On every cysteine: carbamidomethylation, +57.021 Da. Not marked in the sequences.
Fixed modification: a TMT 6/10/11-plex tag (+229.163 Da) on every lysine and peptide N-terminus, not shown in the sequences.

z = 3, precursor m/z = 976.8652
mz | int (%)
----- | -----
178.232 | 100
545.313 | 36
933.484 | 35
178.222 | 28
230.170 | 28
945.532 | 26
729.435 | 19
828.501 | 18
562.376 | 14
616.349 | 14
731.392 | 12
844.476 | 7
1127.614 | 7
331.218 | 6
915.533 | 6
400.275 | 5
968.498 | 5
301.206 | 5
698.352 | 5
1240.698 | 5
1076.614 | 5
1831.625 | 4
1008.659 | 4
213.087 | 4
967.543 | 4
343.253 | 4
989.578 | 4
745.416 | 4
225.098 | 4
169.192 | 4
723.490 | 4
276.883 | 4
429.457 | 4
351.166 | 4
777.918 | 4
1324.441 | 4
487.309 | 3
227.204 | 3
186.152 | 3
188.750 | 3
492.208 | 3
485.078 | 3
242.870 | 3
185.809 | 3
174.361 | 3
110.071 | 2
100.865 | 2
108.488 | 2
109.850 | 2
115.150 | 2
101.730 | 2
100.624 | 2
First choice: AVSELVSPDIIM(ox)QSHSENAISVK
Chance of being right: 99%
Close rivals: none found
Elemental formula: C121[13C]8H216N30[15N]2O42S
Monoisotopic mass: 2927.5680 Da
Share of listed intensity explained: 28%
Bond coverage: 12 of 22
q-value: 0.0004
Protein: protein-serine/threonine phosphatase (Ssh2, A0ABK0L091)
Location: 755-777
Protein's organism: Rattus norvegicus
Residues the ladder does not order: P8-D9, I11-H15, E17-I20, S21-K23
Explained peaks: 230.170 (whole tag), 729.435 (b5), 828.501 (b6), 562.376 (y3), 616.349 (b4), 1127.614 (b9), 915.533 (b7), 400.275 (b2), 301.206 (b1), 1240.698 (b10), 1076.614 (y8), 989.578 (y7), 487.309 (b3), 110.071 (immonium H)

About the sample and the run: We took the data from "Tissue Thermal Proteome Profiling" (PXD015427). The biological material was derived from Rattus norvegicus. The protein sample was treated with trypsin for digestion. For these measurements the instrument was Q Exactive and fragmentation was done by HCD.